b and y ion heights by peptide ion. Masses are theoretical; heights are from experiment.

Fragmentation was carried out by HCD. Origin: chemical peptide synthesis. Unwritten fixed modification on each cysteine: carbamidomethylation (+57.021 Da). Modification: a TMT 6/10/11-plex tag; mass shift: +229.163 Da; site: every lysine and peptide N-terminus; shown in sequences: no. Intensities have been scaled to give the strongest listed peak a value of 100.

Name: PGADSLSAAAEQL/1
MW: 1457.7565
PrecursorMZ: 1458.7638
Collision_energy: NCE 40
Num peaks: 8
384.244 28 b2
455.282 28 b3
570.308 100 b4
657.341 47 b5
770.425 28 b6
857.457 39 b7
928.494 18 b8
999.531 10 b9

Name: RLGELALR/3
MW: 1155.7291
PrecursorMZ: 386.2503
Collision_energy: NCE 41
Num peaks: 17
175.119 100 y1
193.639 22 b1^2
250.181 1 b2^2
278.692 7 b3^2
288.203 23 y2
343.213 95 b4^2
359.240 59 y3
399.755 24 b5^2
435.274 11 b6^2
472.324 36 y4
556.377 3 b3
601.367 7 y5
658.388 22 y6
685.419 23 b4
771.472 17 y7
798.503 11 b5
869.541 3 b6

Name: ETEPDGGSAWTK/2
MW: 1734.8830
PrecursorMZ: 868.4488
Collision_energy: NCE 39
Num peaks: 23
359.213 77 b1
376.276 61 y1
460.260 49 b2
477.323 59 y2
574.301 6 y9^2
589.303 100 b3
663.403 38 y3
686.356 4 b4
734.440 16 y4
801.383 67 b5
821.472 9 y5
858.404 6 b6
878.493 7 y6
915.426 8 b7
935.515 66 y7
1002.458 13 b8
1050.542 9 y8
1073.495 15 b9
1147.594 47 y9
1259.574 7 b10
1276.637 3 y10
1360.622 3 b11
1377.685 9 y11